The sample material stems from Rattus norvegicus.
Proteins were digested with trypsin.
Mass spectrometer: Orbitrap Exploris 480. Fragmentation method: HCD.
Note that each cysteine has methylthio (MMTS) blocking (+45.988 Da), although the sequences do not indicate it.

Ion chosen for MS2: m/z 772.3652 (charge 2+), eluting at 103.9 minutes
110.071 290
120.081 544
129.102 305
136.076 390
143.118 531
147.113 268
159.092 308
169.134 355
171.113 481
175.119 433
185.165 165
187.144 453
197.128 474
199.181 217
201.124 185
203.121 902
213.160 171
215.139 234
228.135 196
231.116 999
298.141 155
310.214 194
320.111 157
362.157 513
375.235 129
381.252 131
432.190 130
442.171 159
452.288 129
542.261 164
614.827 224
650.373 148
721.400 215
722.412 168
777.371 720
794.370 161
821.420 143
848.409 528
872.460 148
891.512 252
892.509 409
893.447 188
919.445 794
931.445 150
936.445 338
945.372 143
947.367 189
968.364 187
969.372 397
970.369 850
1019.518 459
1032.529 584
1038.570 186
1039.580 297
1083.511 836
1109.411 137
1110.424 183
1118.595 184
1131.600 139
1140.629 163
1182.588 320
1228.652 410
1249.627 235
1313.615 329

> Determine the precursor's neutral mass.
1542.716 Da, found by subtracting 1.00728 from the m/z and multiplying the difference by 2.

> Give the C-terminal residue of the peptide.
R, that is, arginine.

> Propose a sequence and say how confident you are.
#1 MVMVFDM(+15.99)EGLSLR, probability 90%

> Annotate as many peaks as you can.
175.119 is y1, 375.235 is y3, 821.420 is y7, 936.445 is y8, 1083.511 is y9, 542.261 is y9++, 1182.588 is y10, 1313.615 is y11, 231.116 is b2, 362.157 is b3, 1019.518 is y9-CH4SO, 1249.627 is y11-CH4SO, 203.121 is a2, 120.081 is imm. F

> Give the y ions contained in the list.
y1, y3, y7, y8, y9, y10 and y11.

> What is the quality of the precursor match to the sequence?
Error in ppm: -5.6 (calculated m/z 772.3695).

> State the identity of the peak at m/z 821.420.
m/z 821.420 represents y7, namely the last 7 residues (MEGLSLR), charge 1+.